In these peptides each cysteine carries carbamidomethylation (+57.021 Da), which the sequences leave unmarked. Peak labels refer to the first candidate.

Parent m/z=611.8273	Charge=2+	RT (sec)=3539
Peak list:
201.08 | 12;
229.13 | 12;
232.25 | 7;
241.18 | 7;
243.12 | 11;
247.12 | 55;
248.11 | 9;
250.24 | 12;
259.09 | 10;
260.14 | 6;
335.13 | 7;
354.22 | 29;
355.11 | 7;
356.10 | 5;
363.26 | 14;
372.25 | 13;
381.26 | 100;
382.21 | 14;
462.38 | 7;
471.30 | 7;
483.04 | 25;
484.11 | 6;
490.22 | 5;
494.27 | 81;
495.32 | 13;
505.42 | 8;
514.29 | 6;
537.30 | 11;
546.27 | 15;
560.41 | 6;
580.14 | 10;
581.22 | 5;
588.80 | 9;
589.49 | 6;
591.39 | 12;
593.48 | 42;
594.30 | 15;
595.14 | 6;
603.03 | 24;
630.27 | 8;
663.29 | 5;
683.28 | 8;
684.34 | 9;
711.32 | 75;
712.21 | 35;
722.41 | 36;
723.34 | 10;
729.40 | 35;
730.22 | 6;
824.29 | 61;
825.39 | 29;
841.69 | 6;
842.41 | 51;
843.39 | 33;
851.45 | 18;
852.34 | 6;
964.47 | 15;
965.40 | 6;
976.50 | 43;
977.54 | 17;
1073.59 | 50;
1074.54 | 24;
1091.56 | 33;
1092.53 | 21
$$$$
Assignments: 247.12 [y2 +DI], 381.26 [y3 +K[Label:13C(6)]], 494.27 [y4 +I], 593.48 [y5 +V], 722.41 [y6 +E], 851.45 [y7 +E], 964.47 [y8 +L], 259.09 [b2 +EE], 372.25 [b3 +L], 630.27 [b5 +EE], 729.40 [b6 +V], 842.41 [b7 +I], 976.50 [b8 +K[Label:13C(6)]], 1091.56 [b9 +D], 546.27 [b9++], 229.13 [y2-H2O], 363.26 [y3-H2O], 241.18 [b2-H2O], 354.22 [b3-H2O], 711.32 [b6-H2O], 824.29 [b7-H2O], 1073.59 [b9-H2O], 603.03 [p-H2O++], 382.21 [y3 isotope], 495.32 [y4 isotope], 594.30 [y5 isotope], 712.21 [b6-H2O isotope], 723.34 [y6 isotope], 730.22 [b6 isotope], 825.39 [b7-H2O isotope], 843.39 [b7 isotope], 852.34 [y7 isotope], 965.40 [y8 isotope], 977.54 [b8 isotope], 1092.53 [b9 isotope]
Likeliest peptide: EELEEVIK[Label:13C(6)]DI
How sure: secure
Modifications: a heavy SILAC label on K8
Monoisotopic mass: 1221.6436 Da
Precursor error: -2.9 ppm
Matched intensity: 80%
Protein match: Proteasome subunit alpha type-5 (Psma5, Q9Z2U1)
Protein positions: 232-241
Measured neutral mass: 1221.640 Da

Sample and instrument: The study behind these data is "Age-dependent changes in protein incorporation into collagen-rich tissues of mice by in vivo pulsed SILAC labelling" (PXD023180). The sample was taken from Mus musculus. Experimental condition: treatment: pulsed SILAC heavy lysine diet. Digestion protease: trypsin. Fragmentation: CID. Fragment m/z values are accurate only to about 0.5.